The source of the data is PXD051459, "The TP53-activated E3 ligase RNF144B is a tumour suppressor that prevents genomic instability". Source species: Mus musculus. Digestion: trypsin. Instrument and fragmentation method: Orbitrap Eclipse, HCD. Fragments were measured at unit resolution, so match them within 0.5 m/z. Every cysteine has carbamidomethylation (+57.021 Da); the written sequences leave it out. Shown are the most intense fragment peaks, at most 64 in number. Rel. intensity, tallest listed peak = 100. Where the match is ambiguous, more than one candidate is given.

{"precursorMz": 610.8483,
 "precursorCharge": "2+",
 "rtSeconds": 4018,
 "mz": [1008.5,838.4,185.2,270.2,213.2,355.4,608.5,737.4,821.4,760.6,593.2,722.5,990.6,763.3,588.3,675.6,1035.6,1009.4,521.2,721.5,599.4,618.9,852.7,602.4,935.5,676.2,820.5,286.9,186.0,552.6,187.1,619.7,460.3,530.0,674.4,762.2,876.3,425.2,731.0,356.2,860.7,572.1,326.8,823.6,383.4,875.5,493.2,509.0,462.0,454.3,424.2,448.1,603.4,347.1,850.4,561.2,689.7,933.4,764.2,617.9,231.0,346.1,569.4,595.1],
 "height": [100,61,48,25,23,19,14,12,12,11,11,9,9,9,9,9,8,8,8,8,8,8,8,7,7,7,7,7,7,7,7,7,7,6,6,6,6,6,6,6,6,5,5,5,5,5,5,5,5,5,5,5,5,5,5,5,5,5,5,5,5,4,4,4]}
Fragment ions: 521.2: y4 | 608.5: y5 +S | 737.4: y6 +E | 838.4: y7 +T | 1008.5: y9 +GI | 213.2: b2 +VL | 270.2: b3 +G | 820.5: y7-H2O | 821.4: y7-NH3 | 990.6: y9-H2O | 185.2: a2 | 355.4: a4 | 1009.4: y9+i
Interpretation: VLGITESFQVK
P(correct): 99%
Modifications: none
Molecular formula: C56H93N13O17
Monoisotopic mass: 1219.6812 Da
Cleavages seen: 6 of 10
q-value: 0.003
Protein match: T-complex protein 1 subunit beta (Cct2, P80314)
Residues the ladder does not order: V1-L2, F8-K11